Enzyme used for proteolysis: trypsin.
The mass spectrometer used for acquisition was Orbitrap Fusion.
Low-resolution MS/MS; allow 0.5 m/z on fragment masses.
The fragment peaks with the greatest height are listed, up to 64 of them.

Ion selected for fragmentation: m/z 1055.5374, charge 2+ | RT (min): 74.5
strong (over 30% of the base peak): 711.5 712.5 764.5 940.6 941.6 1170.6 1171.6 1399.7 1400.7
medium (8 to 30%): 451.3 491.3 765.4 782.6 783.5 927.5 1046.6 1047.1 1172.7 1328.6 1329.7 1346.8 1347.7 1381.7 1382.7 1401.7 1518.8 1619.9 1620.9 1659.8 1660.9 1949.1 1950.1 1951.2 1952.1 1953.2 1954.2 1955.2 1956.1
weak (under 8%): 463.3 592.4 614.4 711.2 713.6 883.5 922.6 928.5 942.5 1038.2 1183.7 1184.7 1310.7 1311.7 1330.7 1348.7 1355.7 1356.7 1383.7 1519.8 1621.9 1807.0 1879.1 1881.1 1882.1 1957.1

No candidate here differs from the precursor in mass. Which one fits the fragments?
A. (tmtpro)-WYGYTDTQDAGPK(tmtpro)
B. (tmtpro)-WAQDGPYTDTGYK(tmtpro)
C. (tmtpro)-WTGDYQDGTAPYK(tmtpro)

Select C ((tmtpro)-WTGDYQDGTAPYK(tmtpro)).

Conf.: 99%
Annotated peaks:
mz,ion
451.3,y1
614.4,y2
711.5,y3
782.6,y4
883.5,y5
940.6,y6
1183.7,y8
1346.8,y9
1518.8,y11
1619.9,y12
491.3,b1
592.4,b2
764.5,b4
927.5,b5
1170.6,b7
1328.6,b9
1399.7,b10
1659.8,b12
922.6,y6-H2O
1310.7,b9-H2O
1381.7,b10-H2O
463.3,a1
1046.6,p-H2O++
712.5,y3 iso1
765.4,b4 iso1
783.5,y4 iso1
941.6,y6 iso1
1171.6,b7 iso1
1184.7,y8 iso1
1347.7,y9 iso1
1400.7,b10 iso1
1519.8,y11 iso1
1660.9,b12 iso1